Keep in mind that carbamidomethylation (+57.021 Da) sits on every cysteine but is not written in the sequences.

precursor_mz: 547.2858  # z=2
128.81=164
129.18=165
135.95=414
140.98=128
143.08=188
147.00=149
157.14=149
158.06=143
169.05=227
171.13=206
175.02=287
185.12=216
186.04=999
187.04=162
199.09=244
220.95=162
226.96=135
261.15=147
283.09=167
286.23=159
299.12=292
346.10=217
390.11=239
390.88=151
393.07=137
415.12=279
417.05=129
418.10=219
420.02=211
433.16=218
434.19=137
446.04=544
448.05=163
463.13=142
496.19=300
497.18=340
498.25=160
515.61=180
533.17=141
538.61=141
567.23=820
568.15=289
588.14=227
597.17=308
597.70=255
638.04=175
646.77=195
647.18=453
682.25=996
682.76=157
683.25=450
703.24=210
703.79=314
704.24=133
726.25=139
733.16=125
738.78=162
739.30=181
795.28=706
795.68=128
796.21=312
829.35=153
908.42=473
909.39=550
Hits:
- GQLIDATYGR (confident, 99%)
Modifications: none | Formula: C47H76N14O16 | Calculated monoisotopic mass: 1092.5564 Da | Precursor error: +0.6 ppm | Bond coverage: 6 of 9 | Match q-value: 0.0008 | Species: Trichodesmium erythraeum | Measured neutral mass: 1092.557 Da | Residues whose order the peaks leave open: G1-Q2, T7-G9
Fragment matches:
135.95 → immonium Y
169.05 → b2-NH3
175.02 → y1
186.04 → b2
299.12 → b3
496.19 → y4
567.23 → y5
568.15 → y5 M+1
682.25 → y6
795.28 → y7
908.42 → y8

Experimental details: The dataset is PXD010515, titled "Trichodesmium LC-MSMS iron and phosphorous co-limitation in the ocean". Species sampled: Trichodesmium erythraeum IMS101. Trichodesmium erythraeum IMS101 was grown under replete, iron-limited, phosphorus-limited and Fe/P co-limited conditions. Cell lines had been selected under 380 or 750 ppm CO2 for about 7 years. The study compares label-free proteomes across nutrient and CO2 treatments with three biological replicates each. Recorded for this sample: strain: IMS101. Proteolysis: trypsin. The measurements were made on Orbitrap Fusion. Fragments were measured at unit resolution, so match them within 0.5 m/z.